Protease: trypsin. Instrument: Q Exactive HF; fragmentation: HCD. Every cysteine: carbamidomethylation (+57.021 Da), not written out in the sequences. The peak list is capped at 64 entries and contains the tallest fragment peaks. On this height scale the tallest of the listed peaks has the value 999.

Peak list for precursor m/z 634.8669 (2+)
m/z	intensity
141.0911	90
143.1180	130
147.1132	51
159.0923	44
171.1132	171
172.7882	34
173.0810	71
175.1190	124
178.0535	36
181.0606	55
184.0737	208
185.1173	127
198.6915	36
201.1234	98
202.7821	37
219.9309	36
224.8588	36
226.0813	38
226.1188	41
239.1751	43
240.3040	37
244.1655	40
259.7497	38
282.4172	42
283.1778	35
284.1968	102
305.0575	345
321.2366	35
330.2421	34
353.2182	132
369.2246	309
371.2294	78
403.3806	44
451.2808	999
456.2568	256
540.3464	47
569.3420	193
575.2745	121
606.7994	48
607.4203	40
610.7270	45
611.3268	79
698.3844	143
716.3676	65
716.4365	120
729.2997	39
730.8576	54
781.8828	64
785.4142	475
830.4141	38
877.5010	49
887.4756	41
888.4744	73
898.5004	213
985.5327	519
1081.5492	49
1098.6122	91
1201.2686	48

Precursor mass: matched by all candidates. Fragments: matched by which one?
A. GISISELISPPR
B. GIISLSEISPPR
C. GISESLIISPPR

It is B, GIISLSEISPPR.

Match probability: 99%
Marked peaks:
143.1180	a2
171.1132	b2
175.1190	y1
201.1234	IS internal
284.1968	b3
353.2182	b4-H2O
369.2246	y3
371.2294	b4
456.2568	y4
569.3420	y5
698.3844	y6
785.4142	y7
898.5004	y8
985.5327	y9
1098.6122	y10